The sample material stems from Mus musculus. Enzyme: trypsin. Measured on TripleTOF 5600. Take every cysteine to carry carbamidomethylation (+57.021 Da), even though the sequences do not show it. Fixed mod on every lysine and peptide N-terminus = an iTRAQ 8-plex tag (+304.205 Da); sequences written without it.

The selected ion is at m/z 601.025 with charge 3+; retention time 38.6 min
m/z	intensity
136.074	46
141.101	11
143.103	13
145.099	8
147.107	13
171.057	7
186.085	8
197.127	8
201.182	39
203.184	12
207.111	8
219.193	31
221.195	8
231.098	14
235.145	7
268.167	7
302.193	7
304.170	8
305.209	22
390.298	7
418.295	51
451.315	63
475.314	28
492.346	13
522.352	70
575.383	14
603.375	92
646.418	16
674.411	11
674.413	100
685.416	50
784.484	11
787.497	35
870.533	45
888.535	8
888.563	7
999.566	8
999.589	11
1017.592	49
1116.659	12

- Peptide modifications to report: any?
  Negative.

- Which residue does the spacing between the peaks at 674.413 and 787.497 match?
  The gap equals 113.084 and corresponds to leucine or isoleucine (L/I), which has a residue mass of 113.084.

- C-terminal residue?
  Lysine (K)

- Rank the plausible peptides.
  1. LGQALTEVYAK	99%

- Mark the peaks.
  Imm-Y: 136.07
int(GQ): 186.09
int(TE): 231.10
cleaved tag: 305.21
a1: 390.30
b1: 418.30
y1: 451.32
b2: 475.31
y2: 522.35
a3: 575.38
b3: 603.38
a4: 646.42
b4: 674.41
y3: 685.42
y4: 784.48
b5: 787.50
b6-H2O: 870.53
b6: 888.54
b7-H2O: 999.59
b7: 1017.59
b8: 1116.66

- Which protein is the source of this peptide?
  Vigilin (Hdlbp, Q8VDJ3), residues 350 to 360.

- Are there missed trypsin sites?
  None were missed.

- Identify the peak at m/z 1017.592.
  That peak, m/z 1017.592, is b7: the first 7 residues (LGQALTE), charge 1+.

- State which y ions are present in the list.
  y1, y2, y3 and y4.